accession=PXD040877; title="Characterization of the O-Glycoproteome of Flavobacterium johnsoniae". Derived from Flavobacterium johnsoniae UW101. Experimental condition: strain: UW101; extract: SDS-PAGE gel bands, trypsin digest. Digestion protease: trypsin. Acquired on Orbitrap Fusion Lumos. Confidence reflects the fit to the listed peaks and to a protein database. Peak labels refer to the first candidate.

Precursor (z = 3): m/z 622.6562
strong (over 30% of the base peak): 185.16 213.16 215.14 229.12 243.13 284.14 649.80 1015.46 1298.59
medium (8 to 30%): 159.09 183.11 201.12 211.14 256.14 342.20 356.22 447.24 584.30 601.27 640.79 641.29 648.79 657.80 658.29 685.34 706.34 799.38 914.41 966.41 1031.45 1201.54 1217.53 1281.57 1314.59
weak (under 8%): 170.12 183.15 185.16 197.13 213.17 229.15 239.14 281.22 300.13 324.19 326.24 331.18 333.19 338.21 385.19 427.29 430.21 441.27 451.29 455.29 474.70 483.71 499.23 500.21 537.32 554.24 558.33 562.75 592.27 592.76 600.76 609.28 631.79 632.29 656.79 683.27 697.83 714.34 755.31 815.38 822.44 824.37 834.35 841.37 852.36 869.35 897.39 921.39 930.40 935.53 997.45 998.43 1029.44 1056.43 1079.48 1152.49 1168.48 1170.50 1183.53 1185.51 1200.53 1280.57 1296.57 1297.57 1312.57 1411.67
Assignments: 333.19 [y2 +WK] | 447.24 [y3 +N] | 584.30 [y4 +H] | 685.34 [y5 +T] | 799.38 [y6 +N] | 914.41 [y7 +D] | 1015.46 [y8 +T] | 1201.54 [y9 +W] | 601.27 [y9++] | 1298.59 [y10 +P] | 649.80 [y10++] | 1411.67 [y11 +L] | 706.34 [y11++] | 243.13 [b2 +VE[Methyl]] | 356.22 [b3 +L] | 455.29 [b4 +V] | 430.21 [y3-NH3] | 284.14 [y4-NH3++] | 897.39 [y7-NH3] | 997.45 [y8-H2O] | 998.43 [y8-NH3] | 499.23 [y8-H2O++] | 1183.53 [y9-H2O] | 592.27 [y9-H2O++] | 592.76 [y9-NH3++] | 1280.57 [y10-H2O] | 1281.57 [y10-NH3] | 640.79 [y10-H2O++] | 641.29 [y10-NH3++] | 697.83 [y11-NH3++] | 338.21 [b3-H2O] | 215.14 [a2] | 427.29 [a4] | 183.15 [int. LP-CO] | 185.16 [int. LV-CO] | 211.14 [int. LP] | 213.16 [int. LV] | 326.24 [int. LVL] | 385.19 [int. PWT] | 500.21 [int. PWTD] | 159.09 [immonium W]
What it could be:
- VE[Methyl]LVLPWTDNTHNWK [low, 45%]
- VE[Methyl]IVLPWTDNTHNWK [low, 45%]
Leucine and isoleucine cannot be told apart here.